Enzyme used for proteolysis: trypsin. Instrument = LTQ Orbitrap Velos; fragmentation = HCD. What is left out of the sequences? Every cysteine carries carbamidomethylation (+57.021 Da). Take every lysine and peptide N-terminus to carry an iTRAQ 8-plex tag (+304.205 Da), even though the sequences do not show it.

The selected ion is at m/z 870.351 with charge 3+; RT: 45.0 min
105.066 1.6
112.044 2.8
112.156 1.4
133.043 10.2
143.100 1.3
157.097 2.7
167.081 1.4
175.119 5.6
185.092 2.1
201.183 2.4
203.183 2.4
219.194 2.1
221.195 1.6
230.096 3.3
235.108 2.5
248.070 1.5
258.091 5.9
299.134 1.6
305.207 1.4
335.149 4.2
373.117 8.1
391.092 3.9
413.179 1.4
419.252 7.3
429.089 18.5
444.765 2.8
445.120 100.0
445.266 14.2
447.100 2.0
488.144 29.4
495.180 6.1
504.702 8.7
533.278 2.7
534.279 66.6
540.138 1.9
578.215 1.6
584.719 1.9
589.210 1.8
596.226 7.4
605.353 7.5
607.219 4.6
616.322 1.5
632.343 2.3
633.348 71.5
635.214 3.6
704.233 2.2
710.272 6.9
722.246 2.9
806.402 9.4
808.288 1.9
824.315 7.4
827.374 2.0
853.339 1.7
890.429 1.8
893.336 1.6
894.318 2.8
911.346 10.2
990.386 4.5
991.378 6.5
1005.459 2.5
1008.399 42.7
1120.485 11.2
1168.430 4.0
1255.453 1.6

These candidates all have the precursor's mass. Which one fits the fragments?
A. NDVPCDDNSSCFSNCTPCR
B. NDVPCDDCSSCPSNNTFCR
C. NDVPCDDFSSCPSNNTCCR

C = NDVPCDDFSSCPSNNTCCR. In terms of matched b and y ions, the counts are 8 for A, 9 for B and 18 for C.

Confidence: 99%
Fragment matches:
Imm-C(cam): 133.04
int PS-CO: 157.10
int PS-H2O: 167.08
y1: 175.12
int PS: 185.09
int PC-CO: 230.10
int FS: 235.11
int SC: 248.07
int PC: 258.09
int PSN: 299.13
whole tag: 305.21
y2: 335.15
int PCD: 373.12
int CDD: 391.09
int PSNN: 413.18
b1: 419.25
int PCDD: 488.14
y3: 495.18
y8²⁺: 504.70
b2: 534.28
y4-H2O: 578.22
y9²⁺: 584.72
y4: 596.23
a3: 605.35
b3-NH3: 616.32
b3: 633.35
int PCDDF: 635.21
y5: 710.27
int PCDDFS: 722.25
y6: 824.32
b5: 890.43
y7-H2O: 893.34
y7-NH3: 894.32
y7: 911.35
y8-H2O: 990.39
y8-NH3: 991.38
b6: 1005.46
y8: 1008.40
b7: 1120.49
y9: 1168.43
y10: 1255.45